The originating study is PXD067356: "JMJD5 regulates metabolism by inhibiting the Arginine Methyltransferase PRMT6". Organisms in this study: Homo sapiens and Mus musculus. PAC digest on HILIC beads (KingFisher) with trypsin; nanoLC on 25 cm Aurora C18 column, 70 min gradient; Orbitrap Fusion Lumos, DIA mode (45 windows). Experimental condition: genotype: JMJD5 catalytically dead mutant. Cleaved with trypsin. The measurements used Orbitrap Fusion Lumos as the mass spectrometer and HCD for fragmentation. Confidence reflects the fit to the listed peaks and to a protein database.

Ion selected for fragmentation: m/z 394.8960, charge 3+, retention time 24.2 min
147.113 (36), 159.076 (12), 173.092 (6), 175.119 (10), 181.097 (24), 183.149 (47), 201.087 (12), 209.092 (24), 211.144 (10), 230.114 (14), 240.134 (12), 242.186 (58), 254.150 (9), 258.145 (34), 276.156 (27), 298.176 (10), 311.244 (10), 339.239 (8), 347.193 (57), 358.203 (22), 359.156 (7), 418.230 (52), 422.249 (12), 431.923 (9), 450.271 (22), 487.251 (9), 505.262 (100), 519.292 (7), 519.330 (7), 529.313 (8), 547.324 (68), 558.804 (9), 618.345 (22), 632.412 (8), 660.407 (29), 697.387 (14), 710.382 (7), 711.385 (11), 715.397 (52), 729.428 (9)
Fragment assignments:
m/z 147.113: y1
m/z 159.076: int. SA
m/z 173.092: int. AE-CO
m/z 183.149: int. PL-CO
m/z 201.087: int. AE
m/z 209.092: b2-H2O
m/z 211.144: int. PL
m/z 230.114: int. SAA
m/z 242.186: int. LK
m/z 258.145: y2-H2O
m/z 276.156: y2
m/z 298.176: int. PLS
m/z 339.239: int. PLK
m/z 347.193: y3
m/z 358.203: y7^2+
m/z 359.156: int. SAAE
m/z 418.230: y4
m/z 422.249: y8^2+
m/z 450.271: b4-H2O
m/z 487.251: y5-H2O
m/z 505.262: y5
m/z 547.324: b5-H2O
m/z 618.345: y6
m/z 660.407: b6-H2O
m/z 697.387: y7-H2O
m/z 715.397: y7
Match: EPLKPLSAAEK
Conf.: confident, 99%
Formula: C53H91N13O17
Calculated mass: 1181.6656 Da
Error: +0.5 ppm
Bond coverage: 8 of 10
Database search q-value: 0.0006
Order not shown by the fragments: E1-L3